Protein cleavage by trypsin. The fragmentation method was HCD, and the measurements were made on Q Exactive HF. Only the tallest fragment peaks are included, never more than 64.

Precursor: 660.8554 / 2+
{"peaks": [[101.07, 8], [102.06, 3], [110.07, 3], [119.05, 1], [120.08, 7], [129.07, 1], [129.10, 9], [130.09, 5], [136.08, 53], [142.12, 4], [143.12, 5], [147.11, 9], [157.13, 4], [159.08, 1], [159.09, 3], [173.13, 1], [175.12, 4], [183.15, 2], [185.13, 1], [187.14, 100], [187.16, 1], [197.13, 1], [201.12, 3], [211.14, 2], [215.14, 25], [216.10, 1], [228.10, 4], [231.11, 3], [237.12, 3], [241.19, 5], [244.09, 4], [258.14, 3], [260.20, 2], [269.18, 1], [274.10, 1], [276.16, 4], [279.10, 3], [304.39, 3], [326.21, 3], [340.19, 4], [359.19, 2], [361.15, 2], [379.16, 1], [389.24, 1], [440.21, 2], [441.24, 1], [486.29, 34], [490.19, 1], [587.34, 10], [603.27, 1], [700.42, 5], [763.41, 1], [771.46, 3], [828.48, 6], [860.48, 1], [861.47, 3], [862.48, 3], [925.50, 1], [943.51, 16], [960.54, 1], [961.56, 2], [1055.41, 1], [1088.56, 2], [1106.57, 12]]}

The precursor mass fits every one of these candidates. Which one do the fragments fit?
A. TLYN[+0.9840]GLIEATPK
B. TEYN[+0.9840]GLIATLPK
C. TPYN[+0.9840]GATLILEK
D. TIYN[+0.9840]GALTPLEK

Answer: D
Ion types: b and y; matched: 6 for A, 1 for B, 3 for C and 11 for D.

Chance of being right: 0.99
Fragment assignments: 101.07 (int. GA-CO), 102.06 (immonium E), 129.07 (int. GA), 129.10 (y1-H2O), 130.09 (y1-NH3), 136.08 (immonium Y), 147.11 (y1), 157.13 (int. AL-CO), 183.15 (int. PL-CO), 185.13 (int. AL), 187.14 (a2), 197.13 (b2-H2O), 211.14 (int. PL), 215.14 (b2), 244.09 (int. N[+0.9840]GA), 258.14 (y2-H2O), 276.16 (y2), 279.10 (int. YN[+0.9840]), 340.19 (int. PLE), 389.24 (y3), 441.24 (int. TPLE), 486.29 (y4), 587.34 (y5), 603.27 (b6-H2O), 700.42 (y6), 771.46 (y7), 828.48 (y8), 925.50 (y9-H2O), 943.51 (y9), 1088.56 (y10-H2O), 1106.57 (y10)